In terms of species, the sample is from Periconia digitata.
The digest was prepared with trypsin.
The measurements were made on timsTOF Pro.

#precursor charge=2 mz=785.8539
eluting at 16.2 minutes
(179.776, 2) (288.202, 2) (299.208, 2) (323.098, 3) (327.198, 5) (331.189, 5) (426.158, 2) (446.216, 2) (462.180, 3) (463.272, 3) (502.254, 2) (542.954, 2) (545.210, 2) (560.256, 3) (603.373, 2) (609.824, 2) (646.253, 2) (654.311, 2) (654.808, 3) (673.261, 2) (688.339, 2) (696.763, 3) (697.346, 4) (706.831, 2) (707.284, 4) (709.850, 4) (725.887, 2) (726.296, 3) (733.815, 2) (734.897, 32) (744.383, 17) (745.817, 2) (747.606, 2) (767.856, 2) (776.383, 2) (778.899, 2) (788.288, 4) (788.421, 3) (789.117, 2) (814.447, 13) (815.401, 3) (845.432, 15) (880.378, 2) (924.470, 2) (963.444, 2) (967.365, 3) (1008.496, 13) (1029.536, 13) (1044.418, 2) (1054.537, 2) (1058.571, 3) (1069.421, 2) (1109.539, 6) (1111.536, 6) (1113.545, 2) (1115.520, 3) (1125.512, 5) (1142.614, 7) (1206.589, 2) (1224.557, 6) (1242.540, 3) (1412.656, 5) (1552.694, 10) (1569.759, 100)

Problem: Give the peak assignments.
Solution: 446.216 y4, 560.256 y5, 744.383 y7, 845.432 y8, 1008.496 y9, 1109.539 y10, 1224.557 y11, 1412.656 y13, 706.831 y13^2+, 462.180 b5, 726.296 b7, 1125.512 b11, 654.311 y12-18^2+, 654.808 y12-17^2+, 545.210 b6-18, 880.378 b9-18

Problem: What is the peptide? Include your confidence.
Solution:
1. GTSTDTYTALNDPSK 99%

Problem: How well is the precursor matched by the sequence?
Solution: The expected m/z is 785.8652, making the error -14.4 ppm.